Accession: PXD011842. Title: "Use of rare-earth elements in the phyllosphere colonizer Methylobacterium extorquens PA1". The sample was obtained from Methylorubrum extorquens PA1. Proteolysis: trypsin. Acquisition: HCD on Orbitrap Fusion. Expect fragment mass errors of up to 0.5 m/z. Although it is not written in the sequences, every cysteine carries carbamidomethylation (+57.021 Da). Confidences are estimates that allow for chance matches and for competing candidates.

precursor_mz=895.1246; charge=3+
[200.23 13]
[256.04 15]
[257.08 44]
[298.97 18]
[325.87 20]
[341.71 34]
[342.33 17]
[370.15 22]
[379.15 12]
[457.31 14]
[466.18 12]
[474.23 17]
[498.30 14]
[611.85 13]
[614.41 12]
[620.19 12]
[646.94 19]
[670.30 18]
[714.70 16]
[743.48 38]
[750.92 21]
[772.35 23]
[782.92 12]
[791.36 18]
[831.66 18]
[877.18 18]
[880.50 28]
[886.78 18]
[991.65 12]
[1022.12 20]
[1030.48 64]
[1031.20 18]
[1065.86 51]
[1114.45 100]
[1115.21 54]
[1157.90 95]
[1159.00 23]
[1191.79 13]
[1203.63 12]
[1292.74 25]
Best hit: AANISPAPAEPVEAGTEKAGAVYENVK, 90%
Modified residues: none | Formula: C117H187N31O41 | Theoretical neutral mass: 2682.3501 Da | Matched intensity: 44% | Bonds covered: 5 of 26 | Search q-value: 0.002 | Taxon: Methylorubrum extorquens | Measured neutral mass: 2682.352 Da | Order not shown by the fragments: A1-N3, P8-K27
Assignments:
mz,ion
1030.48,y20++
1065.86,y21++
1114.45,y22++
743.48,y22+++
1157.90,y23++
772.35,y23+++
257.08,b3
370.15,b4
457.31,b5